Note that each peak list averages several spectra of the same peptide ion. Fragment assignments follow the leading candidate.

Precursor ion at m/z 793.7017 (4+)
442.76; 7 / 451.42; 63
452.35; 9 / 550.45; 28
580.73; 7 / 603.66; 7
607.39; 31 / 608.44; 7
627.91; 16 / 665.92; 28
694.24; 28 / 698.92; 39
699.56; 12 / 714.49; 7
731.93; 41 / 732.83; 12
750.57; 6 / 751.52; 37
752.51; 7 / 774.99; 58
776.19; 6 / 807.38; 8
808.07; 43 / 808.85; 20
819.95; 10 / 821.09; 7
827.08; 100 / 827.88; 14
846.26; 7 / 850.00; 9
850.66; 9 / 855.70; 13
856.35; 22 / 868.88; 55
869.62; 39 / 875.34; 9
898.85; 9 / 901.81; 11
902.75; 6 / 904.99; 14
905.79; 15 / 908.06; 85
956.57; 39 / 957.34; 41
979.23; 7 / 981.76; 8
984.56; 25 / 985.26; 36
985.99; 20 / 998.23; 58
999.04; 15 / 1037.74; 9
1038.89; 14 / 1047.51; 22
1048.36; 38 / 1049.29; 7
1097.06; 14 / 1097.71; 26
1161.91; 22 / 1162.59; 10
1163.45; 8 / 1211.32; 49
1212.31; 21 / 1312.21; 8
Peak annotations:
442.76  b2^2
451.42  y1
452.35  y1 iso1
550.45  y2
607.39  y3
608.44  y3 iso1
627.91  b5^2
751.52  y5
752.51  y5 iso1
819.95  b9^2
850.66  y6
869.62  b10^2
875.34  y15^2
904.99  b11^2
981.76  b3
998.23  b13^2
1047.51  b14^2
1097.06  b15^2
1161.91  b16^2
1211.32  b17^2
Putative peptide: (itraq8)-K(itraq8)FPC(cam)IPATDVAGEVVEVGSGVK(itraq8)
Estimated confidence: 99%
PTMs: an iTRAQ 8-plex tag on the N-terminus, an iTRAQ 8-plex tag on K1, carbamidomethylation on C4 and an iTRAQ 8-plex tag on K22
Formula: C121[13C]21H235N34[15N]3O41S
Matched intensity: 31%
Protein: Chloroplast envelope quinone oxidoreductase homolog (CEQORH, Q9SV68)

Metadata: Material from Arabidopsis thaliana was analysed. MS/MS fragmentation: CID. The fragment scans are low resolution (about ±0.5 m/z).